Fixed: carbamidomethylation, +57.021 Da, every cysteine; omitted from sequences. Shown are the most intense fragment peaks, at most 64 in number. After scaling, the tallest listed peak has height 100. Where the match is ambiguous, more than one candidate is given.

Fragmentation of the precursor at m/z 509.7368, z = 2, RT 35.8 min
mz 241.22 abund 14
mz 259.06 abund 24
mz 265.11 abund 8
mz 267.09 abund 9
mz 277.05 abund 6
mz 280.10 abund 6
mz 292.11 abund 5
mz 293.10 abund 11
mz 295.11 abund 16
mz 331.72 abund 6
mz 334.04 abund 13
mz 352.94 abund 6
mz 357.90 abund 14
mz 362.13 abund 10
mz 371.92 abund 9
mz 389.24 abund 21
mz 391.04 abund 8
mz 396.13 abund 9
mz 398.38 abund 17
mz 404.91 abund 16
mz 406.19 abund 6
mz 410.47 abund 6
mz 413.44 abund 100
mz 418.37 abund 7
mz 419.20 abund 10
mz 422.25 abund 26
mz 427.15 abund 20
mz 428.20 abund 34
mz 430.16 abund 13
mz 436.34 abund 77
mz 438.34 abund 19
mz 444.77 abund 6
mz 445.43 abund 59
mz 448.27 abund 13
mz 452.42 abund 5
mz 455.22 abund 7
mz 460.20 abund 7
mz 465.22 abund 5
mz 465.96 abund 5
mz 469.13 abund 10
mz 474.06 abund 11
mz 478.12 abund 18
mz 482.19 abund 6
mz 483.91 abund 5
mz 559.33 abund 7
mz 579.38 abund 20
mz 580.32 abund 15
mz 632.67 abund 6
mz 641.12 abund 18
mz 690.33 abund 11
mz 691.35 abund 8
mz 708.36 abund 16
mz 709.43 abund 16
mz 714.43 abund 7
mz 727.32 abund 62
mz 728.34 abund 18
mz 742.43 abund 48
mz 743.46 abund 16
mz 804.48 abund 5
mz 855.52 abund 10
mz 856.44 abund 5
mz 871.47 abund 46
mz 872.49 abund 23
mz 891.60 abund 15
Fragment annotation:
- 277.05: y2 +EE
- 727.32: y5 +RMY
- 855.52: y6 +K
- 428.20: y6^2
- 292.11: b2 +YK
- 448.27: b3 +R
- 579.38: b4 +M
- 742.43: b5 +Y
- 871.47: b6 +E
- 436.34: b6^2
- 259.06: y2-H2O
- 422.25: y3-H2O
- 430.16: b3-H2O
- 714.43: a5
- 728.34: y5 iso1
- 743.46: b5 iso1
- 856.44: y6 iso1
- 872.49: b6 iso1
Ranking:
#1 YKRMYEE, 99%
Chemical formula: C45H67N11O14S | Calculated mass: 1017.4590 Da | From protein: Probable acetyl-coenzyme A synthetase (SPCC191.02c, P78773) | Precursor neutral mass: 1017.459 Da

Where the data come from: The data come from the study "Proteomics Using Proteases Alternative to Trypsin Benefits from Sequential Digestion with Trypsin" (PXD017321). Biological source: Schizosaccharomyces pombe OY26. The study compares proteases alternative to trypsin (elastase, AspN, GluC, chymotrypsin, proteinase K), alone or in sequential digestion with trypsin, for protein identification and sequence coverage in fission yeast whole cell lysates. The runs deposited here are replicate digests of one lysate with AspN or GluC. Conditions of this sample: strain: oy26; material: whole cell lysate; extract: in-gel digest with GluC. Proteolytic enzyme: Glu-C. The peptide ions were fragmented by CID; the mass spectrometer was LTQ Orbitrap Elite. Fragment tolerance: 0.5 m/z.